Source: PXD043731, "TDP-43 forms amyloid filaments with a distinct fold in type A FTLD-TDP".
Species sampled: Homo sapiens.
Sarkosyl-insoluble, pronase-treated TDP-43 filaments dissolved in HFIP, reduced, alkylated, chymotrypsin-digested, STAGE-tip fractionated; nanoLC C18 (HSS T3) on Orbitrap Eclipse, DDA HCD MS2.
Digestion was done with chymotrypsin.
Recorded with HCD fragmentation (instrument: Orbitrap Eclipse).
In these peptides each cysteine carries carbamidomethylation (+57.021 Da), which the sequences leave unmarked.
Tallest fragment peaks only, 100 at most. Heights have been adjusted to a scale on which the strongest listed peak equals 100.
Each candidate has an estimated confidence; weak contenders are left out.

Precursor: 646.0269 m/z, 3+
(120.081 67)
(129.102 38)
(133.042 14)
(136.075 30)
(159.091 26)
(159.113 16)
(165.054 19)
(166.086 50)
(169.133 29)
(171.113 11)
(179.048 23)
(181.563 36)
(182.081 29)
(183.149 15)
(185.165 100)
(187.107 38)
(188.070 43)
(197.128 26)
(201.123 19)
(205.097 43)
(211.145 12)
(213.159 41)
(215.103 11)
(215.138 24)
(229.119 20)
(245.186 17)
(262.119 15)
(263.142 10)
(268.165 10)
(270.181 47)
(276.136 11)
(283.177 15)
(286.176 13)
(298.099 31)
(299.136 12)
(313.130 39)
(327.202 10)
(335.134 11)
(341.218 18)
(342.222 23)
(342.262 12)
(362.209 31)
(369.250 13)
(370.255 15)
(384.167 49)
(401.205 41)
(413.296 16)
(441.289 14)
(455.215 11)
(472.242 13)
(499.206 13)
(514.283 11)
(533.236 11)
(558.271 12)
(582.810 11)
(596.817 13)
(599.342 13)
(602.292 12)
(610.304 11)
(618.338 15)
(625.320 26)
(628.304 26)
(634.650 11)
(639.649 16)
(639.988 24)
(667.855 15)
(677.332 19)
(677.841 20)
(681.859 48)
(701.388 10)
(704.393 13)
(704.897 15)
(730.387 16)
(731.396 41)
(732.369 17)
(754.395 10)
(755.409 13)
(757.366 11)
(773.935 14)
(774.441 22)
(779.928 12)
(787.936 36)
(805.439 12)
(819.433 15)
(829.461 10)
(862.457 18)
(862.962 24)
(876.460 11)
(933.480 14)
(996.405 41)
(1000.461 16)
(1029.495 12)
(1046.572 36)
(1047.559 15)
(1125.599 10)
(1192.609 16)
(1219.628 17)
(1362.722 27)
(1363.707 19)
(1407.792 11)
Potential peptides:
1) LVGGTTPGKGGQTHLGLPVF: strong, 90%
Mods: none; Molecular formula: C88H142N24O25; Calculated monoisotopic mass: 1935.0578 Da; Error: +0.6 ppm; Matched intensity: 26%; Bond coverage: 8 of 19; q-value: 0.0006; Source protein: Succinate--CoA ligase [ADP/GDP-forming] subunit alpha, mitochondrial (SUCLG1, P53597); Species: Homo sapiens; Termini: one end was not made by the enzyme; Order not shown by the fragments: L1-V2, P7-K9, G10-G16, P18-V19
Assignments: 166.086 -> y1, 362.209 -> y3, 1125.599 -> y11, 1407.792 -> y14, 704.393 -> y14^2+, 805.439 -> y16^2+, 862.457 -> y18^2+, 213.159 -> b2, 270.181 -> b3, 327.202 -> b4, 731.396 -> b16^2+, 787.936 -> b17^2+, 618.338 -> y12-18^2+, 185.165 -> a2, 268.165 -> GLP internal, 283.177 -> PGK internal, 120.081 -> imm F, 704.897 -> y14^2+ 13C, 862.962 -> y18^2+ 13C